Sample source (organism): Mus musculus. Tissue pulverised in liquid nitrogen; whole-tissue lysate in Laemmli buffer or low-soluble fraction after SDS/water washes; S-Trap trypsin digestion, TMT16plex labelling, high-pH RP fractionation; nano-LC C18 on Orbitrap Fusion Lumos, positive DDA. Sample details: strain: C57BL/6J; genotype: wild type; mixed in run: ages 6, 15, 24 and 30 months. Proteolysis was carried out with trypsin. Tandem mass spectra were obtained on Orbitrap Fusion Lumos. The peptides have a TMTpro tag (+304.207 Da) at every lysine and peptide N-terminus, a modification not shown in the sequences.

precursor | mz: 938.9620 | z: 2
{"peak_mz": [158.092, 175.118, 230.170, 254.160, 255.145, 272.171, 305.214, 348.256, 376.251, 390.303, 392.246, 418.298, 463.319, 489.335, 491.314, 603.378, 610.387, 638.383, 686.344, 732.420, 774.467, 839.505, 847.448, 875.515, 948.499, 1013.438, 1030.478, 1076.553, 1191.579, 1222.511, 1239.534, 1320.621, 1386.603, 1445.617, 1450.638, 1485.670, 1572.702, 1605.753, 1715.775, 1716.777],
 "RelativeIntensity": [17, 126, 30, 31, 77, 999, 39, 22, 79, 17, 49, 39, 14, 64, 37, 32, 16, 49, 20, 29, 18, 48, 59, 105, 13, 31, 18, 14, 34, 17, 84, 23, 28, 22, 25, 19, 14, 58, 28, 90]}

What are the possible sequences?
- ALNEDTQDELGDPR (near certain)

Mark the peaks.
175.118 = y_1 +R | 272.171 = y_2 +P | 686.344 = y_6 | 1030.478 = y_9 +TQD | 376.251 = b_1 +A | 489.335 = b_2 +L | 603.378 = b_3 +N | 732.420 = b_4 +E | 847.448 = b_5 +D | 948.499 = b_6 +T | 1076.553 = b_7 +Q | 1191.579 = b_8 +D | 1320.621 = b_9 +E | 1605.753 = b_12 +LGD | 158.092 = y_1-NH3 | 254.160 = y_2-H2O | 255.145 = y_2-NH3 | 348.256 = a_1 | 305.214 = tag ion

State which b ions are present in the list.
b1, b2, b3, b4, b5, b6, b7, b8, b9 and b12.

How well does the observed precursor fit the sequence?
By calculation the m/z is 938.9640, which means an error of -2.2 ppm.

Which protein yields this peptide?
Alpha-2-macroglobulin receptor-associated protein (Lrpap1, P55302), residues 140 to 153.